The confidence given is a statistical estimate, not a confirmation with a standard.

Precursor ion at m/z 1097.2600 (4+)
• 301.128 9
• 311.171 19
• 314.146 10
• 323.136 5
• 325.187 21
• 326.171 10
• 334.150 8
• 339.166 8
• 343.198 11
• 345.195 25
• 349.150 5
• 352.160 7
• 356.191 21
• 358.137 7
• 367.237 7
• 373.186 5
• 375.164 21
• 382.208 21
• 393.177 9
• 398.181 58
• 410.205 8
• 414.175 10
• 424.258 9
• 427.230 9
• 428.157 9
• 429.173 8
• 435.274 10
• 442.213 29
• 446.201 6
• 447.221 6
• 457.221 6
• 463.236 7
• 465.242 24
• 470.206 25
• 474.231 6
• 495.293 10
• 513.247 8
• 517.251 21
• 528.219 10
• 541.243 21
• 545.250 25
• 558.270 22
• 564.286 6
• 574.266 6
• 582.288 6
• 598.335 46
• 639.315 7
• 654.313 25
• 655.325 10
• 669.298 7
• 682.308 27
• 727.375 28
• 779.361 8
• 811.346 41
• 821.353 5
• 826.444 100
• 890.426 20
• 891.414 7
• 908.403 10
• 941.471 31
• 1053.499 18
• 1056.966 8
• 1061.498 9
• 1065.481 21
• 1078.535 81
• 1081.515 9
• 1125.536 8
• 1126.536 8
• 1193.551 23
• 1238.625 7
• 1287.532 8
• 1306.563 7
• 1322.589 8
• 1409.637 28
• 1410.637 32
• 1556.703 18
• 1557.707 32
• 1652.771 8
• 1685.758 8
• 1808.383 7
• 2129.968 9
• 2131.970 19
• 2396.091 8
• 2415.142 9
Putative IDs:
- MAGLNAIQTYVPWNFHEPWPGQYQFSEDHDVEYFLR at M+1, probability 0.85
Chemical formula: C205H278N50O57S
Monoisotopic mass: 4384.0113 Da
Intensity explained: 65%
Backbone bonds with an ion: 13 of 35
Source protein: Beta-galactosidase (GLB1, P16278)
Protein positions: 74-109
Protein's organism: Homo sapiens
Neutral mass: 4385.011 Da (M+1 peak)
Residues whose order the peaks leave open: M1-L4, N5-A6, I7-W19, P20-Q24, F34-R36
Labelled peaks: y6 826.44, y8 1078.54, int. PWN 398.18, y4 598.34, int. PWNFHE 811.35, y12 isotope 1557.71, y11 isotope 1410.64, y7 941.47, y11 1409.64, y5 727.38, int. PWNFH 682.31, b5-NH3 470.21, int. PWNF 545.25, a4 345.20, y9 1193.55, b6 558.27, int. QTY-H2O 375.16, int. AGLN 356.19, b6-NH3 541.24, y17++ 1065.48, int. IQT-H2O 325.19, y12 1556.70, int. IQT 343.20, int. FHE 414.18, int. NFHE 528.22, y3 435.27, int. NAIQ 427.23, y8-NH3 1061.50, int. QTY 393.18, y17 2129.97, y19-NH3 2396.09, y10 1322.59, y17-NH3++ 1056.97, y26-H2O++ 1652.77, int. HDV 352.16, int. PGQYQ 574.27, int. PGQY 446.20, b4 373.19, int. GQY 349.15

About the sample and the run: organism=Homo sapiens. Peptides were produced with trypsin as the protease. Ions fragmented via HCD.